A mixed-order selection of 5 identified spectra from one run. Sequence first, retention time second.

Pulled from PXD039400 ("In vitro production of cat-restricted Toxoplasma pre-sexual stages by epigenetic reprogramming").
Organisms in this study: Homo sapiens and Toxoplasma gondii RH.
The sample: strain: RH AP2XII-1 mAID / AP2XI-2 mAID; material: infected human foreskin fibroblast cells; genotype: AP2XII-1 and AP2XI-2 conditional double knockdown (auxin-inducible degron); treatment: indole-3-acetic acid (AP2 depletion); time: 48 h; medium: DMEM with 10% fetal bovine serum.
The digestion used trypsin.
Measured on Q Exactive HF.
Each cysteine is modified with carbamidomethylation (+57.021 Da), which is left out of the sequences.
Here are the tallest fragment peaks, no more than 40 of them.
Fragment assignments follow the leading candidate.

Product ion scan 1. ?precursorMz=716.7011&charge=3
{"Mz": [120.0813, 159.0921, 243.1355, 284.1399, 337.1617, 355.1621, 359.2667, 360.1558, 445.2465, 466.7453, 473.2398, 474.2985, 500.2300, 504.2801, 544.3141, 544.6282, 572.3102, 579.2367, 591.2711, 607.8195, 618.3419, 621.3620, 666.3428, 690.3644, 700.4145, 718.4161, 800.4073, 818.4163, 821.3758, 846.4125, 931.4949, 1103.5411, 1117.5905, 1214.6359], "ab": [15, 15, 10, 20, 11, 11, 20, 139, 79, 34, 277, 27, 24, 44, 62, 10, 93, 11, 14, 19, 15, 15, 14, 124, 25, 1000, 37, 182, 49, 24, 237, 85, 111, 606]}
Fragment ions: 159.0921 imm(W); 243.1355 b_2; 284.1399 int. PW; 504.2801 y_4; 607.8195 y_9²⁺; 690.3644 y_5; 800.4073 y_6-H2O; 818.4163 y_6; 821.3758 b_7; 931.4949 y_7; 1117.5905 y_8; 1214.6359 y_9
Potential peptides: {"IETEYNALPWLQWTVER": "99%"}
Elution time: 300.7 minutes

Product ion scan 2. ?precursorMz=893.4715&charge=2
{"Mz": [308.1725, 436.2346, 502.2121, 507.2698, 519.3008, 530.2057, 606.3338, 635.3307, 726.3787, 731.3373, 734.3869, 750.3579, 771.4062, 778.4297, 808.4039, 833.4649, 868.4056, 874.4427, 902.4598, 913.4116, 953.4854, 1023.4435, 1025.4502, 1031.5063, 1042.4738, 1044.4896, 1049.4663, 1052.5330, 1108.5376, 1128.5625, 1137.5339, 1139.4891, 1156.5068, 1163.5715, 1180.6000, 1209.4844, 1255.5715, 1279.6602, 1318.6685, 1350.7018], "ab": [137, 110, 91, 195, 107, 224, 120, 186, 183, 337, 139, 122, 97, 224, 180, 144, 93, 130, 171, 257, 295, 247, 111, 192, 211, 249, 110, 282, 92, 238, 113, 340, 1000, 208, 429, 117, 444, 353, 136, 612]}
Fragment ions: 308.1725 b_3; 436.2346 b_4; 507.2698 b_5; 519.3008 y_4; 606.3338 b_6; 734.3869 b_7; 808.4039 y_14²⁺; 833.4649 b_8; 953.4854 y_8; 1052.5330 y_9; 1163.5715 y_10-NH3; 1180.6000 y_10; 1279.6602 y_11; 1350.7018 y_12
Potential peptides: {"VAHQAVQVSAFECLVK": "99%"}
Elution time: 139.8 minutes

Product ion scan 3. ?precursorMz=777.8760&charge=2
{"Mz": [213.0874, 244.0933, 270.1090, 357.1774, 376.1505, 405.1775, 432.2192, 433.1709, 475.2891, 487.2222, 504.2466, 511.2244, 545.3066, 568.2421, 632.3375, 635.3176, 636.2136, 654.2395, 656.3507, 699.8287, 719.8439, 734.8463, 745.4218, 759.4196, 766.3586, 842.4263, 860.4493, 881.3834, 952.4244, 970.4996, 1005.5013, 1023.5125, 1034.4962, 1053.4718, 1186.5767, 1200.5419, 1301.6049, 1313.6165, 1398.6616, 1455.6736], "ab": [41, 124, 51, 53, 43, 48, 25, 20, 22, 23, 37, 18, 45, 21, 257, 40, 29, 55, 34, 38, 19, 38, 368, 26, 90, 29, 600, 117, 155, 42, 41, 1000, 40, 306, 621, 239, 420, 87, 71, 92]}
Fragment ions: 213.0874 int. PD; 270.1090 int. GPD; 376.1505 int. PDY; 432.2192 y_3; 433.1709 int. GPDY; 545.3066 y_4; 632.3375 y_5; 654.2395 int. PDYYD; 699.8287 y_11²⁺; 745.4218 y_6; 860.4493 y_7; 1005.5013 y_8-H2O; 1023.5125 y_8; 1186.5767 y_9; 1301.6049 y_10; 1398.6616 y_11; 1455.6736 y_12
Potential peptides: {"VGPDYYDISLQER": "99%"}
Likely also present: DQLFTADMCSAAVK (2+, m/z 778.86): 244.0933 b_2; 357.1774 b_3; 475.2891 y_5; 504.2466 b_4; 635.3176 y_6; 766.3586 y_7; 881.3834 y_8; 952.4244 y_9; 1053.4718 y_10; 1200.5419 y_11
Elution time: 102.2 minutes

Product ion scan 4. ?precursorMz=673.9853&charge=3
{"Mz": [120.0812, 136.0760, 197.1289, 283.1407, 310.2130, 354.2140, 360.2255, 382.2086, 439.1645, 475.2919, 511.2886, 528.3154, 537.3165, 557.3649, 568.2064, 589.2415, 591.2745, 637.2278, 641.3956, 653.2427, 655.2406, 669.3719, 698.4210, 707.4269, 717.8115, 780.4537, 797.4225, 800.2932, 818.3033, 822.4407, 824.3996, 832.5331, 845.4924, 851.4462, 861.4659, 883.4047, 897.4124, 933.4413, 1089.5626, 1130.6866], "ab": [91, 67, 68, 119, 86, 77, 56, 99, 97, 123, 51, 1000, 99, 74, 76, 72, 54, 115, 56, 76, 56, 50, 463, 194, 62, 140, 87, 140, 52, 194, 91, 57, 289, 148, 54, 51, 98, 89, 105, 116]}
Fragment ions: 120.0812 imm(F); 136.0760 imm(Y); 283.1407 int. PAN; 360.2255 y_3; 382.2086 int. PANV; 439.1645 b_3; 511.2886 y_5-NH3; 528.3154 y_5; 568.2064 b_4; 637.2278 b_5-H2O; 641.3956 y_6; 655.2406 b_5; 698.4210 y_7; 800.2932 b_6-H2O; 818.3033 b_6; 845.4924 y_8; 1089.5626 y_10
Potential peptides: {"M[Oxidation]YQESYLDEFGIPANVK": "99%"}
Elution time: 179.5 minutes

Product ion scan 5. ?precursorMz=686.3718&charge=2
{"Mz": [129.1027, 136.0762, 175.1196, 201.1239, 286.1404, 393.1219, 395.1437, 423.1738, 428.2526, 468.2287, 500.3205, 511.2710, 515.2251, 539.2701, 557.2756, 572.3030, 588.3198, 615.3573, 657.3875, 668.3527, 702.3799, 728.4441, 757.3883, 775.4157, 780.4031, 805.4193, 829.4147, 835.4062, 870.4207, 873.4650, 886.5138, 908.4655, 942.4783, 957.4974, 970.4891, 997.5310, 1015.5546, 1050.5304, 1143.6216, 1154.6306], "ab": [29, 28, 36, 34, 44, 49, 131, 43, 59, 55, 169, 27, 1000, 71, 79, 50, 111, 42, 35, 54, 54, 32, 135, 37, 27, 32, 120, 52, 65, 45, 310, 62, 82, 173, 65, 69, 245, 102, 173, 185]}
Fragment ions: 175.1196 y_1; 201.1239 a_2; 286.1404 b_3; 615.3573 y_5; 728.4441 y_6; 886.5138 y_8; 1015.5546 y_9; 1143.6216 y_11
Potential peptides: {"DLGAEGTLQLAQR": "90%"}
Elution time: 78.6 minutes